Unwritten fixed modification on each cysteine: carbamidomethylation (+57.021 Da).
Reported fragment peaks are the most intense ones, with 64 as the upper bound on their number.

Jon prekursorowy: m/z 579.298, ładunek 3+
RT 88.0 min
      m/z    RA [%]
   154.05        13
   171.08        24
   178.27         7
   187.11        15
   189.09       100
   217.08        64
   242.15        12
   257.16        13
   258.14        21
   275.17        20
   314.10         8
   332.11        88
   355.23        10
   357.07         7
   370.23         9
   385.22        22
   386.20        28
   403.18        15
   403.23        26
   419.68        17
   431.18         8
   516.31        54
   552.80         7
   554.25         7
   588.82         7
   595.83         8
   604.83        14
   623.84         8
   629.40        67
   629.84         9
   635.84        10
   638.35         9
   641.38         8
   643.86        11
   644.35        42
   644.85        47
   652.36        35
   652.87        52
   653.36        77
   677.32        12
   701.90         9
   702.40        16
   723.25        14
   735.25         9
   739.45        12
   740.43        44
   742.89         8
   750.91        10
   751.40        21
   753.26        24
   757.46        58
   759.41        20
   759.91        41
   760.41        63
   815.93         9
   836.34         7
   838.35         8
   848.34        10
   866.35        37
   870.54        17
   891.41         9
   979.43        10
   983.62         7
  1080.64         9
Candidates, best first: unknown
Precursor neutral mass: 1734.872 Da

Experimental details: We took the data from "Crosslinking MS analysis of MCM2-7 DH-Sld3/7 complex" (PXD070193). The biological material was derived from Saccharomyces cerevisiae. Protein digestion was performed with trypsin. The mass spectrometer used for acquisition was Orbitrap Fusion Lumos.